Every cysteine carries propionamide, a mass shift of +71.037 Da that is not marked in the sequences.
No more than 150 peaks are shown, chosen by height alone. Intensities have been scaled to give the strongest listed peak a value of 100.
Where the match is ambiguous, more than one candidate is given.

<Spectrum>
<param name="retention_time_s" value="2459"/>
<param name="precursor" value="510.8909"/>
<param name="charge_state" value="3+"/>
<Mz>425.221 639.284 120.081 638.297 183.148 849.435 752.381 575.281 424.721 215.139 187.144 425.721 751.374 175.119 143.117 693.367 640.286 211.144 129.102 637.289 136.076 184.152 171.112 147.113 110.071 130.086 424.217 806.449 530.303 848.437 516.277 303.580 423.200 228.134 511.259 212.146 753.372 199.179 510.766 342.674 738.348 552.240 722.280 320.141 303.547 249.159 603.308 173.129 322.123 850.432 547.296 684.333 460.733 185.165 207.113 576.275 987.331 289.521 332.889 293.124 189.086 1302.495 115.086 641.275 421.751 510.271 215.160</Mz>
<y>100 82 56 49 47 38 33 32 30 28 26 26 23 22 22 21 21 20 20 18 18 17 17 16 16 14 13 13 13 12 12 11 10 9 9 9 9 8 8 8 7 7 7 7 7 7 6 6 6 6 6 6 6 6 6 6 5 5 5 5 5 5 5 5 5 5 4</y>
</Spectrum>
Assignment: FCGVEDAVSEM[Oxidation]TR - confident
Modifications: oxidation on M11; Precursor mass error: +1.2 ppm; Residues whose order the peaks leave open: F1-C2, G3-D6, M11-T12
Annotated peaks:
immonium F: 120.081
y1: 175.119
y5^2: 320.141
b2: 322.123
y3: 423.200
y4: 552.240
y5-64: 575.281
y5: 639.284
y5+i: 640.286
b6: 722.280
y6: 738.348

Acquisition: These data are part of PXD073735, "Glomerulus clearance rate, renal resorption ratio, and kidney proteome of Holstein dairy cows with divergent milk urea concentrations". Material from Bos taurus was analysed. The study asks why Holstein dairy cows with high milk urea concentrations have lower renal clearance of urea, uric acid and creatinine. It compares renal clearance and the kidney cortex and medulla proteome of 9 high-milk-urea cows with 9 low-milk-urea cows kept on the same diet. Sample details: strain: German Holstein; material: kidney cortex and medulla; medium: total mixed ration, 15% crude protein. The enzyme used for digestion was trypsin. The instrument used was Q Exactive HF.